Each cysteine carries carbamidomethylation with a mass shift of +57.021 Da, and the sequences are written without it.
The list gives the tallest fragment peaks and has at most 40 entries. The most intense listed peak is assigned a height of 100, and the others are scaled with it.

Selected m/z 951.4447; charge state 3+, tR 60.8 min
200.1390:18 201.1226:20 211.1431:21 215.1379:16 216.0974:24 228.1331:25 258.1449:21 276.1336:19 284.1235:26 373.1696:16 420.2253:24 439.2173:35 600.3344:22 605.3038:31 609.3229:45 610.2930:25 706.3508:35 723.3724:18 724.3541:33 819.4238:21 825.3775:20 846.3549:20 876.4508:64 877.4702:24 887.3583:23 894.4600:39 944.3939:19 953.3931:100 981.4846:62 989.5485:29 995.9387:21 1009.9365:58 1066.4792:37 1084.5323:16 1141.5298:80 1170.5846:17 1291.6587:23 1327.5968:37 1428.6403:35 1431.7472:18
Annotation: 439.2173 y3, 609.3229 y5, 724.3541 y6, 894.4600 y8, 981.4846 y9, 1141.5298 y10, 1327.5968 y11, 1428.6403 y12, 600.3344 b6, 1084.5323 b11, 258.1449 y2-H2O, 706.3508 y6-H2O, 819.4238 y7-H2O, 876.4508 y8-H2O, 284.1235 b3-H2O, 211.1431 PL internal, 373.1696 DSGL internal
Possible sequences:
- VDSGLKPLCGGGPGETWCSGLDGLYEK [90%]
Modifications: only the fixed ones | Elemental formula: C123H190N32O42S2 | Error: -1.2 ppm | Intensity explained: 49% | Bond coverage: 10 of 26 | Taxon: Phaeodactylum tricornutum | Order not fixed by the main ion series: V1-K6, P7-G11, G12-E15, G20-L21, G23-L24, Y25-K27

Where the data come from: Material from Phaeodactylum tricornutum was analysed. The sample: material: cells. Digest: trypsin. Tandem mass spectra were obtained on Q Exactive Plus.